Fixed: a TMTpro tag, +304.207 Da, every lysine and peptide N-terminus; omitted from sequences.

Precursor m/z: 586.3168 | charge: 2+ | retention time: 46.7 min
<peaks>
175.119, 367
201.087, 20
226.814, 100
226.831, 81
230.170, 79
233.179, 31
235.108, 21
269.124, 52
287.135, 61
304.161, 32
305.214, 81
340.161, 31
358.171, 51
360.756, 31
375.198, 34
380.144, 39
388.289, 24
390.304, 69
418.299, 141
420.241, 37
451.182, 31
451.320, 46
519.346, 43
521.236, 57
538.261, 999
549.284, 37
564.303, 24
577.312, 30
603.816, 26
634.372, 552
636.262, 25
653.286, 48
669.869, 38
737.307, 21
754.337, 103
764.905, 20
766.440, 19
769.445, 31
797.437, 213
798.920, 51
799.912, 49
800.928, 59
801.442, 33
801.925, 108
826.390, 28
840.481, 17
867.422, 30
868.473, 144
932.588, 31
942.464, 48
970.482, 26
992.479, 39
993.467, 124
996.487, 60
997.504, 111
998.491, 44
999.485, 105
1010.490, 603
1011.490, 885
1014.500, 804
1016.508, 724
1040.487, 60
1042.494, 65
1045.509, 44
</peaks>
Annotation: 175.119 = y(1) | 304.161 = y(2) | 375.198 = y(3) | 538.261 = y(4) | 653.286 = y(5) | 754.337 = y(6) | 418.299 = b(1) | 519.346 = b(2) | 634.372 = b(3) | 797.437 = b(4) | 868.473 = b(5) | 287.135 = y(2)-NH3 | 358.171 = y(3)-NH3 | 521.236 = y(4)-NH3 | 636.262 = y(5)-NH3 | 737.307 = y(6)-NH3 | 390.304 = a(1) | 769.445 = a(4) | 840.481 = a(5) | 577.312 = precursor-H2O++ | 380.144 = internal TDY | 451.182 = internal TDYA | 305.214 = whole tag
Potential peptides:
  ITDYAER, probability 99%
Mods: only the fixed ones | Calculated mass: 1170.6205 Da | Precursor mass error: -1.3 ppm | Backbone bonds with an ion: 6 of 6 | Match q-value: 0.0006 | From protein: Leucine--tRNA ligase (leuS, Q6MQU3) | Protein positions: 194-200 | Observed mass: 1170.619 Da

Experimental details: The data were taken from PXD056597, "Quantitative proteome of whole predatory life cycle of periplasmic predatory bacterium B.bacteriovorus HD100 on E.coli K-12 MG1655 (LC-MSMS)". The sample was sourced from Bdellovibrio bacteriovorus HD100. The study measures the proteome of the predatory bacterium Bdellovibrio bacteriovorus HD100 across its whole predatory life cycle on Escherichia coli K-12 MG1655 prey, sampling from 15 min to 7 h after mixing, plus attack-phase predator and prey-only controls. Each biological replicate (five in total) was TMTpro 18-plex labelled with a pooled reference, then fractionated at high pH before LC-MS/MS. Sample conditions: strain: HD100 and K-12 MG1655; material: cell pellet; genotype: wild type; medium: Ca/HEPES buffer. Peptides were produced with trypsin as the protease. Spectra from Orbitrap Fusion Lumos.